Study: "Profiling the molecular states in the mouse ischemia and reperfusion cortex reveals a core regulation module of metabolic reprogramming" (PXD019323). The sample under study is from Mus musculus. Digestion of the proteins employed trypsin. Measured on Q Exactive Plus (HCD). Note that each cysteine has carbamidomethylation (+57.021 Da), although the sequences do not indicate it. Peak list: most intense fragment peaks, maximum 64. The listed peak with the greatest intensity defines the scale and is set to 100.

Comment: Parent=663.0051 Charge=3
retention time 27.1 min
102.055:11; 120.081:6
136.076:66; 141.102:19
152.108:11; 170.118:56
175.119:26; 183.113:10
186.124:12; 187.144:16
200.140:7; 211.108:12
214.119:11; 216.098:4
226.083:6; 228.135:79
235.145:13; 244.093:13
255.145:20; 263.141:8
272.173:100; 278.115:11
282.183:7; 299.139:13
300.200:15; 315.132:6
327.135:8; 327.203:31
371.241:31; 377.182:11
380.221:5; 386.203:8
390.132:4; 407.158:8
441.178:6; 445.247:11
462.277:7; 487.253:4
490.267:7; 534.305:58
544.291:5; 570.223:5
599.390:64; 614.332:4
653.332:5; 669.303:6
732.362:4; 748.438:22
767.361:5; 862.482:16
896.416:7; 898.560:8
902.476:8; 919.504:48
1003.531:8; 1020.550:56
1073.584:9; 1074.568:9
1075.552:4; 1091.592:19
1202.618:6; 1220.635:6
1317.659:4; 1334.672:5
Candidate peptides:
  INVYYNEATGNK[hydroxyisobutyryl]YVPR (0.90)
Mods: hydroxyisobutyrylation on K12 | Molecular formula: C90H135N23O28 | Calculated mass: 1985.9847 Da | Precursor mass error: +4.4 ppm | Explained intensity: 75% | Cleavages seen: 14 of 15 | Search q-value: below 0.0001 | Source protein: Tubulin beta-2B chain (Tubb2b, Q9CWF2) | Residues: 47-62 | Species: Mus musculus | Measured neutral mass: 1985.993 Da | Stretches of unproven order: I1-N2
Peak identities:
immonium E: 102.055
immonium Y: 136.076
y1+: 175.119
y3++: 186.124
a2+: 200.140
b2-NH3+: 211.108
int. NV: 214.119
int. NE-CO: 216.098
int. NE-H2O: 226.083
b2+: 228.135
int. VY-CO: 235.145
int. NE: 244.093
y2-NH3+: 255.145
int. VY: 263.141
y2+: 272.173
int. YN: 278.115
int. YY-CO: 299.139
int. NEA: 315.132
int. YY: 327.135
b3+: 327.203
y3+: 371.241
int. NVY: 377.182
int. GNK[hydroxyisobutyryl]: 386.203
int. YNE: 407.158
int. YYN: 441.178
int. TGNK[hydroxyisobutyryl]: 487.253
b4+: 490.267
y4+: 534.305
int. YYNE: 570.223
b5+: 653.332
y5+: 748.438
y6+: 862.482
b7+: 896.416
y7-NH3+: 902.476
y7+: 919.504
y8-NH3+: 1003.531
y8+: 1020.550
y9-H2O+: 1073.584
y9-NH3+: 1074.568
y9+: 1091.592
y10-H2O+: 1202.618
y10+: 1220.635
y11-NH3+: 1317.659
y11+: 1334.672